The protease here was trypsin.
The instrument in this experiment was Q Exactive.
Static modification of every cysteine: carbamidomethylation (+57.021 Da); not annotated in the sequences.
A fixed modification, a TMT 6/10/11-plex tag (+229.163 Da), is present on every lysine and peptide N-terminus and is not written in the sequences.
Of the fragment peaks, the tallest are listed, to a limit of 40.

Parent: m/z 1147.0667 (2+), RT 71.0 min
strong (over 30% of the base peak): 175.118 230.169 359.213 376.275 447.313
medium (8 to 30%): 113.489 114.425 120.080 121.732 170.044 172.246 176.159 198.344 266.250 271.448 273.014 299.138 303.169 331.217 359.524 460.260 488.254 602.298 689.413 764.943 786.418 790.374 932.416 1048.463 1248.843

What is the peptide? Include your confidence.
{"EENSTEEQALEDQNAK": 0.99}

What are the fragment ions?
{"intact tag": 230.169, "a(1)": 331.217, "b(1)": 359.213, "y(1)": 376.275, "y(2)": 447.313, "a(2)": 460.260, "b(2)": 488.254, "b(3)": 602.298, "y(4)": 689.413, "b(5)": 790.374, "b(7)": 1048.463}

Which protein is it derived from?
Something about silencing protein 10 (UTP3, Q9NQZ2), residues 393 to 408.

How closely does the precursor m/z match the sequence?
The m/z should be 1147.0634 in theory, so the error is +2.9 ppm.